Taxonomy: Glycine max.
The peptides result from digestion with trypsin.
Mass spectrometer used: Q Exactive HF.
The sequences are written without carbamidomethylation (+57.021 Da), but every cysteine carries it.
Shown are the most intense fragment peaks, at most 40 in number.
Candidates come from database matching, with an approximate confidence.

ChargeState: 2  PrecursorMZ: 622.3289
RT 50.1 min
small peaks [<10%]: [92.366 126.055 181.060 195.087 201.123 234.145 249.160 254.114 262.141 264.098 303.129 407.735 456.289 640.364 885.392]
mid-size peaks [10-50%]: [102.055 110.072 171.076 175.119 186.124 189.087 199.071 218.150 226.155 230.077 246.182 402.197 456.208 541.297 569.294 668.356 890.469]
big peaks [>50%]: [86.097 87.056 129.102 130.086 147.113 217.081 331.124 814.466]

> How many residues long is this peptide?
Peptide length = 11 residues.

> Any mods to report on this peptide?
The answer is no.

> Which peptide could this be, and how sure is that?
* TDNVPKDDIVK	99%

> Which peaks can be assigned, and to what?
y7 814.466, y1 147.113, b3 331.124, y1-H2O 129.102, imm. N 87.056, b2 217.081, y1-NH3 130.086, imm. L/I 86.097, int(PKDDI) 569.294, int(PKDDIV) 668.356, a2 189.087, int(PKDD) 456.208, b2-H2O 199.071, int(PK) 226.155, int(DN) 230.077, y2 246.182, b8 885.392, y7++ 407.735, a3 303.129

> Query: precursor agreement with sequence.
From the calculated m/z, 622.3301, an error of -1.9 ppm follows.

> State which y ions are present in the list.
y1, y2 and y7.

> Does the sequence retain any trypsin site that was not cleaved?
1 missed, following K6.